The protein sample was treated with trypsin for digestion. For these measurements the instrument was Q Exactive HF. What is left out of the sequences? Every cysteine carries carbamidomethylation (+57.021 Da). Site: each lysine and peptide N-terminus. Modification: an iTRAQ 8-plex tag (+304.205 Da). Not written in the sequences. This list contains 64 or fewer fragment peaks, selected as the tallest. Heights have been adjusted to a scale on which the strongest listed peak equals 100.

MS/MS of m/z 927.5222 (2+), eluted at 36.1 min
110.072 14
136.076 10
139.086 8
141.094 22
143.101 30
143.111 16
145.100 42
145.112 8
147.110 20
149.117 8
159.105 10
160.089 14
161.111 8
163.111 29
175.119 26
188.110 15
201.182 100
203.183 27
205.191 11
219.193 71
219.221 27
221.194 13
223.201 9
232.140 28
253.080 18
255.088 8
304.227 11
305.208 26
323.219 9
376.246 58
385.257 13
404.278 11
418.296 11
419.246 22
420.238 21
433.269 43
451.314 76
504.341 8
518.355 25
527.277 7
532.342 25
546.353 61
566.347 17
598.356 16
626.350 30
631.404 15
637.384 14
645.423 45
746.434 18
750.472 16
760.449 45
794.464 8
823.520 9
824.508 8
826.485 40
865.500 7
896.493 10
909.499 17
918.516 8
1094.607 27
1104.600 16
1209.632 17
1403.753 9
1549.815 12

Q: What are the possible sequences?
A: AGLVN[Deamidated]GTADLADK (near certain)

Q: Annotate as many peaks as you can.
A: [(376.246, "b1"), (433.269, "b2"), (451.314, "y1"), (518.355, "a3"), (546.353, "b3"), (566.347, "y2"), (637.384, "y3"), (645.423, "b4"), (750.472, "y4"), (760.449, "b5"), (865.500, "y5"), (918.516, "b7"), (1094.607, "y8"), (1104.600, "b9"), (1209.632, "y9"), (1403.753, "b12")]

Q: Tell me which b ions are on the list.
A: b1, b2, b3, b4, b5, b7, b9 and b12.